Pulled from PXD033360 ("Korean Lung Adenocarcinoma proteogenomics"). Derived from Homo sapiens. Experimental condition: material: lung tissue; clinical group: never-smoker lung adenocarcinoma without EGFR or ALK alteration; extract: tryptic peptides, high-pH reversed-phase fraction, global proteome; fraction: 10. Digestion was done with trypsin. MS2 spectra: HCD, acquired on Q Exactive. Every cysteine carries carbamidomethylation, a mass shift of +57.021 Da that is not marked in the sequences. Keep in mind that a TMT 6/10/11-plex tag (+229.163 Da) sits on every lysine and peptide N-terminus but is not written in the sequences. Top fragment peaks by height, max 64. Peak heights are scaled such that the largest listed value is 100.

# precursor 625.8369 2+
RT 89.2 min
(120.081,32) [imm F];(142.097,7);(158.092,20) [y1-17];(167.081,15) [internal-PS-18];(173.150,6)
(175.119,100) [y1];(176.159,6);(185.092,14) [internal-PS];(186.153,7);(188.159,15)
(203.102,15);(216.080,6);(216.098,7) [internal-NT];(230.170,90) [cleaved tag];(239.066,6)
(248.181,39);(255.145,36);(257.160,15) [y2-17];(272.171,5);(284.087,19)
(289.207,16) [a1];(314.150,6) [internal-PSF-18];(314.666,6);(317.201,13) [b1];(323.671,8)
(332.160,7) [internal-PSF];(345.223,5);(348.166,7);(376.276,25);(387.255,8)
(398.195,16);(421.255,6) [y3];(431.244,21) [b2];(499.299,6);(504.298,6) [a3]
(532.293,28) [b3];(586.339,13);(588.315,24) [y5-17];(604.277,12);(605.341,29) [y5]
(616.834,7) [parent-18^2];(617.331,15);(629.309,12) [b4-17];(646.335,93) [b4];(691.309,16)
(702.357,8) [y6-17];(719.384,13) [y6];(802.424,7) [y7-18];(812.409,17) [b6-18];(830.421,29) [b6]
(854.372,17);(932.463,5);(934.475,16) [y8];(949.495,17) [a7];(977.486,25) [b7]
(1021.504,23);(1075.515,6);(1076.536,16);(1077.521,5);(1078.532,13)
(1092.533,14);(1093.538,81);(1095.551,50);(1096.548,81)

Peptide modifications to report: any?
No modifications to list.

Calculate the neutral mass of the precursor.
1249.659 Da, from (m/z − 1.00728) × 2.

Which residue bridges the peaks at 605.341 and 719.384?
It works out to 114.043, which fits asparagine (N) (residue mass 114.043).

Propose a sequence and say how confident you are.
SNTNPSFVR
Chance of being right: 0.99

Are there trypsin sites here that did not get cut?
Missed cleavages: none.

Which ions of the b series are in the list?
b1, b2, b3, b4, b6 and b7.

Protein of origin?
Myosin-14 (MYH14, Q7Z406), residues 686 to 694.

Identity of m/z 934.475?
The peak at m/z 934.475 is the ion y8, which here means the last 8 residues (NTNPSFVR), charge 1+.